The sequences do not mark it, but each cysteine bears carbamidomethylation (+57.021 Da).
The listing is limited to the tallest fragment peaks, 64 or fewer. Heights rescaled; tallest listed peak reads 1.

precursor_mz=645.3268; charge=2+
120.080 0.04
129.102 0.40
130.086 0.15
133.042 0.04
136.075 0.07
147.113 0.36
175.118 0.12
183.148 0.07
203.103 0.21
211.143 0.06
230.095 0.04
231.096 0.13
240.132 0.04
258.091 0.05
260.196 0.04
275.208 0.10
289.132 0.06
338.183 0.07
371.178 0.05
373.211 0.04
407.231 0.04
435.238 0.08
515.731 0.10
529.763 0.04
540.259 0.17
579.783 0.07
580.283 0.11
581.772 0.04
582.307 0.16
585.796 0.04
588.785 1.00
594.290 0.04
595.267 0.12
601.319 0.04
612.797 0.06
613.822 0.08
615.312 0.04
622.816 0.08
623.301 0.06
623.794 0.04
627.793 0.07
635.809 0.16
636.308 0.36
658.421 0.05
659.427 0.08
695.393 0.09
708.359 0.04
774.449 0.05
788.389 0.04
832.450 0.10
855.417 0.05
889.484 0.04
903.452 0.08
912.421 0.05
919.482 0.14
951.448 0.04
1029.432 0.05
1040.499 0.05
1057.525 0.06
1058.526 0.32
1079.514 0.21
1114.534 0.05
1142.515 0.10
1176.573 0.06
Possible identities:
  LPCSHIFCKK - 0.99
Molecular formula: C57H92N16O14S2
Intensity explained: 54%
Bonds covered: 9 of 9
Residues the ladder does not order: none
Explained peaks: immonium F at 120.080; y(1)-18 at 129.102; y(1)-17 at 130.086; immonium C(cam) at 133.042; y(1) at 147.113; a(2) at 183.148; b(2) at 211.143; internal-PC-28 at 230.095; internal-PC at 258.091; y(2) at 275.208; b(5)-18^2+ at 289.132; internal-SHI at 338.183; b(3) at 371.178; y(3) at 435.238; y(8)^2+ at 540.259; y(9)-18^2+ at 579.783; y(4) at 582.307; y(9)^2+ at 588.785; b(5) at 595.267; y(5) at 695.393; y(6) at 832.450; b(7) at 855.417; y(7) at 919.482; y(8) at 1079.514; y(9) at 1176.573

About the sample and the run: Sample conditions: run type: standard. Fragmentation type: HCD. The peptides are synthetic standards.